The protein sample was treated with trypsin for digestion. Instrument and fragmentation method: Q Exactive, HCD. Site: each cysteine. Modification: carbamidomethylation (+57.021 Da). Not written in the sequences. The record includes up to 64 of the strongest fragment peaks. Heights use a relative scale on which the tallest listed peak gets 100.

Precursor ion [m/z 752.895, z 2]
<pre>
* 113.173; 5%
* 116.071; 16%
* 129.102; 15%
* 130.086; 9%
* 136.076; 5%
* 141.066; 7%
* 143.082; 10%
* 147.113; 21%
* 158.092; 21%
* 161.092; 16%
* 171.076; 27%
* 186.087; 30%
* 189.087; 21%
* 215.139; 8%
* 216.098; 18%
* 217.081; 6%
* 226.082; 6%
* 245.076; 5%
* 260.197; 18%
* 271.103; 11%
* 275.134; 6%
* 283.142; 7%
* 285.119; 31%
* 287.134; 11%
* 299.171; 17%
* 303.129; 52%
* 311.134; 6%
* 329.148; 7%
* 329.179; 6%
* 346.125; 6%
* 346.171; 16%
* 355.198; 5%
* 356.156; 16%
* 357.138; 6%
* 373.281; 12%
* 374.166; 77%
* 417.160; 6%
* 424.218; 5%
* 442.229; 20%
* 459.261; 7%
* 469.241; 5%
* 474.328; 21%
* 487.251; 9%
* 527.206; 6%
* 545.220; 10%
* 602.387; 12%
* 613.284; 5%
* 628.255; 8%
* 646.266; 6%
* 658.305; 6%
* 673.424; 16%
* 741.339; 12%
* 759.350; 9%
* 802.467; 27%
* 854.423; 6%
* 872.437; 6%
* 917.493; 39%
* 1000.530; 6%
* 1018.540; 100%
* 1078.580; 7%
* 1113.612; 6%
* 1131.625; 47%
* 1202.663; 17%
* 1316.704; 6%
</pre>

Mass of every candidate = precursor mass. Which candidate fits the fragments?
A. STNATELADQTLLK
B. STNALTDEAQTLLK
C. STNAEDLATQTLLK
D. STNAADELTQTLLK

B fits best. Matched b and y ions per candidate: 11 for A, 16 for B, 11 for C and 11 for D.

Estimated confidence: 0.99
What each peak is:
ion	m/z
y1-18	129.102
y1-17	130.086
y1	147.113
int NA-28	158.092
a2	161.092
b2-18	171.076
int NA	186.087
b2	189.087
int LT	215.139
int TN	216.098
int TD	217.081
int DE	245.076
y2	260.197
a3	275.134
b3-18	285.119
int TNA	287.134
int NAL	299.171
b3	303.129
int TDE	346.125
a4	346.171
b4-18	356.156
b4-17	357.138
y3	373.281
b4	374.166
int TDEA	417.160
b5-18	469.241
y4	474.328
b5	487.251
y5	602.387
y6	673.424
y7	802.467
y8	917.493
y9-18	1000.530
y9	1018.540
y10-18	1113.612
y10	1131.625
y11	1202.663
y12	1316.704